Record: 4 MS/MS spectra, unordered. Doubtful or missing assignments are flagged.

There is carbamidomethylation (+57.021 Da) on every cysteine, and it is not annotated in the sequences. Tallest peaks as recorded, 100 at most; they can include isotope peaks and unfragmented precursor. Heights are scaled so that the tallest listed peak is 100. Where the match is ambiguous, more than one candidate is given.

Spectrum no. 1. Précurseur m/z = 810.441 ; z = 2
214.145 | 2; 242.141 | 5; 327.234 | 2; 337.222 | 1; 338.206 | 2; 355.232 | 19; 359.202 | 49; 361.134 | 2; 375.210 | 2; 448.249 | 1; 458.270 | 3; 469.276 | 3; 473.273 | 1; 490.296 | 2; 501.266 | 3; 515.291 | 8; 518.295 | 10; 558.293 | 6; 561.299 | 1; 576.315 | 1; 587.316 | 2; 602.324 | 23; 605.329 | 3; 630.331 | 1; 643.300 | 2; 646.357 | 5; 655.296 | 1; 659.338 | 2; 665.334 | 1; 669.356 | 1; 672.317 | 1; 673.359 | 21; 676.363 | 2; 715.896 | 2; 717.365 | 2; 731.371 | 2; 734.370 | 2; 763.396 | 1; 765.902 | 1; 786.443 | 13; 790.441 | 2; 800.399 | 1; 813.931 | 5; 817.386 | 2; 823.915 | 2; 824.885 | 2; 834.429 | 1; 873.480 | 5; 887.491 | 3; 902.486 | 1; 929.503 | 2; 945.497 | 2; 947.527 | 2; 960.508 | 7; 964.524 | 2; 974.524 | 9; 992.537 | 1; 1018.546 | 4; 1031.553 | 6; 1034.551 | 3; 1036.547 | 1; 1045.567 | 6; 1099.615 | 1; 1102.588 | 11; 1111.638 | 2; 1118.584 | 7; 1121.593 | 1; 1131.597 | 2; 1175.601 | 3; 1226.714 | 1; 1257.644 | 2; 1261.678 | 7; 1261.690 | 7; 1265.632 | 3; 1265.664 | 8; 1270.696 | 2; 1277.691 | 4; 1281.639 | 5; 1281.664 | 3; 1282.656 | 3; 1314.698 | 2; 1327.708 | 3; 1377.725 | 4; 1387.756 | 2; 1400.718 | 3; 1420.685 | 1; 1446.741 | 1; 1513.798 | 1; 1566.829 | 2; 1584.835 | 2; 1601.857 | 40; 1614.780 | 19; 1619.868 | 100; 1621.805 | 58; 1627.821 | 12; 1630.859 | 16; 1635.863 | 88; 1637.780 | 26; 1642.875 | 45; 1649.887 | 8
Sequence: GLIYQASTLASGVPSR (prob. 0.75)
Measured neutral mass: 1618.867 Da
Fragment ions: 359.202 y3, 458.270 y4, 515.291 y5, 518.295 LIYQ internal, 558.293 b5-17, 587.316 y12^2+, 602.324 y6, 646.357 b6, 673.359 y7, 786.443 y8, 834.429 b8, 887.491 y9, 929.503 b9-18, 947.527 b9, 974.524 y10, 1018.546 b10, 1045.567 y11, 1261.678 b13, 1619.868 precursor

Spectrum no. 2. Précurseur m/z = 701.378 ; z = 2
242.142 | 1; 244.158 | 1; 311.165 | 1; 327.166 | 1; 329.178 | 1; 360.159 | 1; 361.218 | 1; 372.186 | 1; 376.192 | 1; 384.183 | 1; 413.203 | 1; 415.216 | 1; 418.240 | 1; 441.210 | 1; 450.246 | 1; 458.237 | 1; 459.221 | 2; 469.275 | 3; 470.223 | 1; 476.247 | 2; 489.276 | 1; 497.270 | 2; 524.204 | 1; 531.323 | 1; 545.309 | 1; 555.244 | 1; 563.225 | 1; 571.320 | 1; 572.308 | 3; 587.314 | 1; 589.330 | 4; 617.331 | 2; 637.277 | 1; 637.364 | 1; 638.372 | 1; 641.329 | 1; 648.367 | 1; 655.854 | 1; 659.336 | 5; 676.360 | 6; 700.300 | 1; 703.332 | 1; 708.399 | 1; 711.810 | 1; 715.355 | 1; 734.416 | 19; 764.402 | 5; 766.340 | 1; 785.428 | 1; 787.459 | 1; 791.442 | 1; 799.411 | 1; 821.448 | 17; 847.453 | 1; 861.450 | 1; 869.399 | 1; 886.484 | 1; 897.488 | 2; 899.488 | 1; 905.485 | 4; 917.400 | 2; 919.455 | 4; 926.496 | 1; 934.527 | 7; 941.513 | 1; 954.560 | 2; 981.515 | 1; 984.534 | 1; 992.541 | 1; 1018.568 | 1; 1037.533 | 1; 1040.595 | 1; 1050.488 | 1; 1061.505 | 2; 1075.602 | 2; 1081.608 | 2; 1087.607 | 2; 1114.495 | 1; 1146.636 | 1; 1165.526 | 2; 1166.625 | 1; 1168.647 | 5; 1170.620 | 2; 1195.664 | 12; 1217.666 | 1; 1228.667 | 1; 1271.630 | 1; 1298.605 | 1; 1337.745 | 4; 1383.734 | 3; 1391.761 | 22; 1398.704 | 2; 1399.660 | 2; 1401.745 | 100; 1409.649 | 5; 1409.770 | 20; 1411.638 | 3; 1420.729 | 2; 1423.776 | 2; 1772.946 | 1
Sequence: PSAAGINLM(+15.99)IGSVR (prob. 0.90)
Calculated mass: 1400.7446 Da
Bonds covered: 9 of 13
Source protein: ATP-dependent RNA helicase A (Dhx9, O70133)
Protein positions: 1142-1155
Measured neutral mass: 1400.741 Da
Fragment ions: 327.166 b4, 361.218 y3, 384.183 b5, 418.240 y4, 469.275 a6, 497.270 b6, 531.323 y5, 791.442 y7, 905.485 y8, 1018.568 y9, 1146.636 y11, 1217.666 y12, 1401.745 precursor

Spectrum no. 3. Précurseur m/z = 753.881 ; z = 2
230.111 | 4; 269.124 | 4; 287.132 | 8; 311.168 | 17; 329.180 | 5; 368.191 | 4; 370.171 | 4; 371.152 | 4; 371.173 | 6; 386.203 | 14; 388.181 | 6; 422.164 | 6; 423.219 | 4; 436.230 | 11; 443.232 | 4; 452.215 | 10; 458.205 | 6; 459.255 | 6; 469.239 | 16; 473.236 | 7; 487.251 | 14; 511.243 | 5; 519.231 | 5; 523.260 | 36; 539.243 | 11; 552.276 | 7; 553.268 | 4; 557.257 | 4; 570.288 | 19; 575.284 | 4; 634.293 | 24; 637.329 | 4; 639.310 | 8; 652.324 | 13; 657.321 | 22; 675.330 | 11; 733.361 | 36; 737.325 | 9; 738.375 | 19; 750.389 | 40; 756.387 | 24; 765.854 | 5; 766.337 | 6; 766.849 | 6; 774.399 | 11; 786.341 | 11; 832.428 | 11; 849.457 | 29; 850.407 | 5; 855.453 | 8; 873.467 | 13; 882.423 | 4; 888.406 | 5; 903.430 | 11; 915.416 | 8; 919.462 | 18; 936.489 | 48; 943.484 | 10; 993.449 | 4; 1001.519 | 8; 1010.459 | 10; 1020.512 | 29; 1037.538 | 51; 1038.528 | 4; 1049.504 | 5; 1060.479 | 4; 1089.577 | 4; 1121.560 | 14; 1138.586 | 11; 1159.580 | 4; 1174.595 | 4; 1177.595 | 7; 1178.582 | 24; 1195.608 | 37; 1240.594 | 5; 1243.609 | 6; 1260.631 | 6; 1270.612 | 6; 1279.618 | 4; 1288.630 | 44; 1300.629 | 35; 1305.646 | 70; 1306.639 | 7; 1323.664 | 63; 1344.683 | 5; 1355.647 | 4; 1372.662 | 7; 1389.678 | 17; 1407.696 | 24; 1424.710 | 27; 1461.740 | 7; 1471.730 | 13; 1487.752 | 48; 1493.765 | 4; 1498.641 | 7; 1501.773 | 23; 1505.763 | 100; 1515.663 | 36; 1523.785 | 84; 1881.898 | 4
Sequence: none found
Measured neutral mass: 1505.747 Da

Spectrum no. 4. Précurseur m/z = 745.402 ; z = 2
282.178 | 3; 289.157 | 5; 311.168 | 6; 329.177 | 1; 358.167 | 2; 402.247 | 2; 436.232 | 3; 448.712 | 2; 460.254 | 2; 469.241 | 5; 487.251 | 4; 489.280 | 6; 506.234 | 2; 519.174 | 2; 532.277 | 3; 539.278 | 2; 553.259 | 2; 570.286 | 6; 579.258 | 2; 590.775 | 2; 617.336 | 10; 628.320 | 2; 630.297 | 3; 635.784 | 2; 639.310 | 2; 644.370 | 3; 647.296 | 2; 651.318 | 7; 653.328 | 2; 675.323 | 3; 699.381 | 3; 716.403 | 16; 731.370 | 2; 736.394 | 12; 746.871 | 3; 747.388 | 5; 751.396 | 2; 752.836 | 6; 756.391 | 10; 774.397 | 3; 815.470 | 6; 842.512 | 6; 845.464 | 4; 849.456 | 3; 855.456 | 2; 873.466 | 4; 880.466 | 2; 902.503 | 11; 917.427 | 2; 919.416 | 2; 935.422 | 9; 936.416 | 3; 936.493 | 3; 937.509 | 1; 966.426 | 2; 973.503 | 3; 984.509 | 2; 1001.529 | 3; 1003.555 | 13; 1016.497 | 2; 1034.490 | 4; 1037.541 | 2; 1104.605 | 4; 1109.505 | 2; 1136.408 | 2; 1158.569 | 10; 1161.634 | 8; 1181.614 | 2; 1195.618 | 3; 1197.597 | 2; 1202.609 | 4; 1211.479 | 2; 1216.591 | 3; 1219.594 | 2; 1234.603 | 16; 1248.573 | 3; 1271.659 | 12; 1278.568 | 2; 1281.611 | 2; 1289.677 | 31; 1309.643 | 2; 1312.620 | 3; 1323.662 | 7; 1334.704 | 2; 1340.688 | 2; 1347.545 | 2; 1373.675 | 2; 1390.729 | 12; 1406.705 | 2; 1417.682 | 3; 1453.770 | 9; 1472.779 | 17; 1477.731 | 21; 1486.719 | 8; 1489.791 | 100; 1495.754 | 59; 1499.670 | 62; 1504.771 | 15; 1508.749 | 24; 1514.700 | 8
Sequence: VTQGTTSVVQSLNR (prob. 0.75)
Measured neutral mass: 1488.789 Da
Fragment ions: 289.157 y2, 311.168 b3-18, 329.177 b3, 402.247 y3, 469.241 b5-18, 487.251 b5, 489.280 y4, 570.286 b6-18, 617.336 y5, 675.323 b7, 699.381 y6-17, 716.403 y6, 736.394 precursor-18^2+, 756.391 b8-18, 774.397 b8, 815.470 y7, 855.456 b9-18, 873.466 b9, 902.503 y8, 984.509 b10-17, 1001.529 b10, 1003.555 y9, 1104.605 y10, 1161.634 y11, 1271.659 y12-18, 1289.677 y12, 1373.675 y13-17, 1390.729 y13, 1489.791 precursor

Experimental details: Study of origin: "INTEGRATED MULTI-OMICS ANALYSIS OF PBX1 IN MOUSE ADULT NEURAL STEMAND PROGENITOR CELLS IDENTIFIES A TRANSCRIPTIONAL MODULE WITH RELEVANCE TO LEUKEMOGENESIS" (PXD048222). The sample is from Mus musculus. Proteins lysed in SDS/urea, reduced with TCEP, alkylated with iodoacetamide, digested on S-Trap micro columns with trypsin/Lys-C, desalted on C18 SPE; LC-MS/MS on timsTOF Pro 2; replicate 1 in one batch, replicates 2-3 in a second batch. For digestion, trypsin was used. MS used: timsTOF Pro 2. Note that fragments of known charge are reported as if singly charged.